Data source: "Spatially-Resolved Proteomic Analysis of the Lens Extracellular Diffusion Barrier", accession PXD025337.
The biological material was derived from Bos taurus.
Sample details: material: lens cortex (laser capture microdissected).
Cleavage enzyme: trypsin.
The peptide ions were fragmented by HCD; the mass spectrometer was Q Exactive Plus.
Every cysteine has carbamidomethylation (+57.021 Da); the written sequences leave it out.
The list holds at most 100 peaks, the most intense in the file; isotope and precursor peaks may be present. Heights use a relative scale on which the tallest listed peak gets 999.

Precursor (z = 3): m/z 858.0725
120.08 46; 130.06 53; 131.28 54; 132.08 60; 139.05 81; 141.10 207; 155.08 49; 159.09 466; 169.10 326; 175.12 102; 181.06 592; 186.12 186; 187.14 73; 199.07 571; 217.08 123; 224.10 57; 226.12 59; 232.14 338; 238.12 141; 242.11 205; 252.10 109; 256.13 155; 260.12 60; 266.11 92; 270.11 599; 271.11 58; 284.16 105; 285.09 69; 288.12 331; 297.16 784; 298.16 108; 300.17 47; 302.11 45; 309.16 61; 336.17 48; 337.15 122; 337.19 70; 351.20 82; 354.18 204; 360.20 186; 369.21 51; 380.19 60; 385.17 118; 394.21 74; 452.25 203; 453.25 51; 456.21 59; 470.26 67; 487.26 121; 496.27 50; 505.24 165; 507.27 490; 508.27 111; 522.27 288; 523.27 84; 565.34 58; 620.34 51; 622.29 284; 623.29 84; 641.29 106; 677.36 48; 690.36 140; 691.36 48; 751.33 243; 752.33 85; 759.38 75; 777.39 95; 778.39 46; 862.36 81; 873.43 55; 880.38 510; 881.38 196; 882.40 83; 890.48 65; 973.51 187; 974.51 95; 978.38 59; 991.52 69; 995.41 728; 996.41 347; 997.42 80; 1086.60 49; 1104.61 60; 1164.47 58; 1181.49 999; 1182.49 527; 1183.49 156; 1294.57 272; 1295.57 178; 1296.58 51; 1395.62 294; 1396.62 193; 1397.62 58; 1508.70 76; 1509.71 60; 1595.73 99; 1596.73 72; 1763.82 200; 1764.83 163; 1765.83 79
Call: [Acetyl]-SSAPAQGPAPASLTLWDEEDFQGR
How sure: 99%
Matched intensity: 75%
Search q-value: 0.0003
Protein: Beta-crystallin A2 (CRYBA2, P26444)
Residues: 2-25
Taxon: Bos taurus
Order not fixed by the main ion series: S1-S2, Q6-G7, P8-A9, P10-A11
Identified fragments: 1181.49 is y9, 297.16 is int. PAQ, 995.41 is y8, 270.11 is b3-H2O, 199.07 is b2-H2O, 1182.49 is y9 isotope, 880.38 is y7, 507.27 is y4, 159.09 is immonium W, 996.41 is y8 isotope, 232.14 is y2, 288.12 is b3, 169.10 is int. AP, 1395.62 is y11, 522.27 is int. PAQGPA, 622.29 is y5, 1294.57 is y10, 751.33 is y6, 141.10 is int. AP-CO, 354.18 is int. PAQG, 1763.82 is y15, 881.38 is y7 isotope, 1396.62 is y11 isotope, 360.20 is y3, 1295.57 is y10 isotope, 1764.83 is y15 isotope, 1183.49 is y9 2nd isotope, 256.13 is int. SAP, 238.12 is int. SAP-H2O, 217.08 is b2, 385.17 is b4, 508.27 is y4 isotope, 298.16 is int. PAQ isotope, 641.29 is b7, 175.12 is y1, 1595.73 is y13, 752.33 is y6 isotope, 523.27 is int. PAQGPA isotope, 623.29 is y5 isotope, 997.42 is y8 2nd isotope, 1765.83 is y15 2nd isotope, 1508.70 is y12, 1596.73 is y13 isotope, 337.19 is int. PAPA, 470.26 is int. PASLT, 1509.71 is y12 isotope, 260.12 is a3, 456.21 is b5, 226.12 is int. GPA, 978.38 is y8-NH3, 1397.62 is y11 2nd isotope, 271.11 is b3-H2O isotope, 369.21 is int. PASL, 1296.58 is y10 2nd isotope, 155.08 is int. GP, 300.17 is int. LW, 120.08 is immonium F, 302.11 is int. WD